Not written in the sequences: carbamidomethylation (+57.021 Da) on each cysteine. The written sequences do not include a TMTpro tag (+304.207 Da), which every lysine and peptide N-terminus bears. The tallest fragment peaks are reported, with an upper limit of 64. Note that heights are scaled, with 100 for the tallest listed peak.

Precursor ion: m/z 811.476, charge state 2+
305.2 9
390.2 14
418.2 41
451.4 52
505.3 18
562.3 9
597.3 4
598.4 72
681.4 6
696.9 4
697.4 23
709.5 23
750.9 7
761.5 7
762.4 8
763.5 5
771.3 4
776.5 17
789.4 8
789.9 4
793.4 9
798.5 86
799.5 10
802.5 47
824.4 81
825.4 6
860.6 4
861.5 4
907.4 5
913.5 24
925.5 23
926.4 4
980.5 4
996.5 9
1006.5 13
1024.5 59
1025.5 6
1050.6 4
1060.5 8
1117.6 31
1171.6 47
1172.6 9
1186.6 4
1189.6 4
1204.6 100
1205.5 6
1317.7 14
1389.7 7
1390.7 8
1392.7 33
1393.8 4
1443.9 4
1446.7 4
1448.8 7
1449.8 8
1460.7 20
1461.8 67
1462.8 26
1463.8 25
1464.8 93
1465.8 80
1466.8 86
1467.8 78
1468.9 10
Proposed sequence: LSGFDTVFK
Confidence: 99%
PTMs: only the fixed ones; Elemental formula: C64[13C]14H122N12[15N]4O20; Calculated monoisotopic mass: 1620.9372 Da; Observed mass: 1620.937 Da
Ions assigned:
  390.2 a1
  418.2 b1
  451.4 y1
  505.3 b2
  562.3 b3
  598.4 y2
  681.4 a4
  697.4 y3
  709.5 b4
  798.5 y4
  799.5 y4 iso1
  802.5 parent-H2O++
  824.4 b5
  825.4 b5 iso1
  907.4 b6-H2O
  913.5 y5
  925.5 b6
  926.4 b6 iso1
  996.5 a7
  1006.5 b7-H2O
  1024.5 b7
  1025.5 b7 iso1
  1060.5 y6
  1117.6 y7
  1171.6 b8
  1172.6 b8 iso1
  1186.6 y8-H2O
  1204.6 y8
  1205.5 y8 iso1

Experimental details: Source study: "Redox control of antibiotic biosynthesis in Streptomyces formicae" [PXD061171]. The biological material was derived from Streptomyces formicae. Proteins were proteolysed with trypsin. MS2 spectra: CID, acquired on Orbitrap Eclipse. The fragment scans are low resolution (about ±0.5 m/z).